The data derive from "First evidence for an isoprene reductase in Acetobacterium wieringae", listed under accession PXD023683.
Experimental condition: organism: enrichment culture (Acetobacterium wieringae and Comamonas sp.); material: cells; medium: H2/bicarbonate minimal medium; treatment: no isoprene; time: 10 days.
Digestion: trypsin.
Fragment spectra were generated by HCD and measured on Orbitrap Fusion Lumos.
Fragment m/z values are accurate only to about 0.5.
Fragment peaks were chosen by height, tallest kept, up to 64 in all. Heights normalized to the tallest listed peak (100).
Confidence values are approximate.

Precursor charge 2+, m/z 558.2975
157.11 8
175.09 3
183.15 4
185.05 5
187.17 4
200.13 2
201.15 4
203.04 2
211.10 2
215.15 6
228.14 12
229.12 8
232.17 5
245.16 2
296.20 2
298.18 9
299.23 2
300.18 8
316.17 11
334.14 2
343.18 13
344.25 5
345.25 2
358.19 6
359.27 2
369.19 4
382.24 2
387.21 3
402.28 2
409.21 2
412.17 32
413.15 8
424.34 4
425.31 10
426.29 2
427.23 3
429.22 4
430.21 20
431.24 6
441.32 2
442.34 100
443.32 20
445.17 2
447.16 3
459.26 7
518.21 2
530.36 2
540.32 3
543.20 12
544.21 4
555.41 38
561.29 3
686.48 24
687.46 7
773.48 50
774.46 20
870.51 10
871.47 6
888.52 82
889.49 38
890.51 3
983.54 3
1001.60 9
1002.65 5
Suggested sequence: [Carbamyl]-AIDSMIPIGR (0.85)
Chemical formula: C47H82N14O15S
Monoisotopic mass: 1114.5805 Da
Bond coverage: 9 of 9
Residues the ladder does not order: none
Ions assigned: y1+ 175.09; y2+ 232.17; y3+ 345.25; y4+ 442.34; y5+ 555.41; y6+ 686.48; y7+ 773.48; y8+ 888.52; y9+ 1001.60; b2+ 228.14; b3+ 343.18; b4+ 430.21; b5+ 561.29; y1-H2O+ 157.11; y2-NH3+ 215.15; y4-H2O+ 424.34; y4-NH3+ 425.31; y8-H2O+ 870.51; y9-H2O+ 983.54; b4-H2O+ 412.17; b5-H2O+ 543.20; a4+ 402.28; b4-H2O+ iso1 413.15; y4-NH3+ iso1 426.29; b4+ iso1 431.24; y4+ iso1 443.32; b5-H2O+ iso1 544.21; y6+ iso1 687.46; y7+ iso1 774.46; y8+ iso1 889.49; y9+ iso1 1002.65